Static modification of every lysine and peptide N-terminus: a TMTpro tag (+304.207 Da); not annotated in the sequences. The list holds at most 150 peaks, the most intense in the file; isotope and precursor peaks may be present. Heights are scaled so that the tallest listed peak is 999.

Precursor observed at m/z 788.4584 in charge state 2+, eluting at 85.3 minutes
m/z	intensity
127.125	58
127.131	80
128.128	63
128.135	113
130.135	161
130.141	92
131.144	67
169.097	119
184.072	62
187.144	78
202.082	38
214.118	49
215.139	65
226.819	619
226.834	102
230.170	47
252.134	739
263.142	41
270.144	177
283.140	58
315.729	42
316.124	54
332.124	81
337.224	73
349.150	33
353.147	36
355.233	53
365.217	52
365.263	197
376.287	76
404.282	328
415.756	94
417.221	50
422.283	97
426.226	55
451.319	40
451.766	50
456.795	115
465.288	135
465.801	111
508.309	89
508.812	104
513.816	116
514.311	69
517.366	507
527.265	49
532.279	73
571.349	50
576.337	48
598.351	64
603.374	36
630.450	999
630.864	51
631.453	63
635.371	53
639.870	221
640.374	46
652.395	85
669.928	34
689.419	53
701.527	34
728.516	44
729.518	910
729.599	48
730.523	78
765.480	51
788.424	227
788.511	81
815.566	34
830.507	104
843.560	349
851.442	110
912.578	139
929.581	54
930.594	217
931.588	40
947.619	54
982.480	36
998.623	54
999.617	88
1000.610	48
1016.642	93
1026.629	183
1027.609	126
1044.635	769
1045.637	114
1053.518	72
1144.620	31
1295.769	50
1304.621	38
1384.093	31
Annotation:
* 127.125 = reporter ion
* 127.131 = reporter ion
* 128.128 = reporter ion
* 128.135 = reporter ion
* 130.135 = reporter ion
* 130.141 = reporter ion
* 131.144 = reporter ion
* 169.097 = internal PA
* 184.072 = internal NS-H2O
* 187.144 = internal TI-CO
* 202.082 = internal NS
* 214.118 = internal VN
* 215.139 = internal TI
* 252.134 = internal PAT-H2O
* 263.142 = y2
* 270.144 = internal PAT
* 283.140 = internal NPA
* 316.124 = internal NSN
* 376.287 = a1
* 404.282 = b1
* 517.366 = b2
* 532.279 = y5
* 630.450 = b3
* 631.453 = b3 13C
* 701.527 = a4
* 729.518 = b4
* 730.523 = b4 13C
* 815.566 = a5
* 843.560 = b5
* 912.578 = b6-H2O
* 930.594 = b6
* 1016.642 = a7
* 1026.629 = b7-H2O
* 1027.609 = b7-NH3
* 1044.635 = b7
* 1045.637 = b7 13C
* 1295.769 = b10-H2O
Proposed peptides: {"VILVNSNPATIM": "confident"}
PTMs: only the fixed ones; Molecular formula: C64[13C]7H123N15[15N]2O20S; Error: -0.3 ppm; Intensity explained: 62%; From protein: Carbamoyl-phosphate synthase (carB, Q6MPJ5); Organism: Bdellovibrio bacteriovorus; Measured neutral mass: 1574.902 Da

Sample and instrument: The peptides come from proteins digested with trypsin. Source instrument: Orbitrap Fusion Lumos.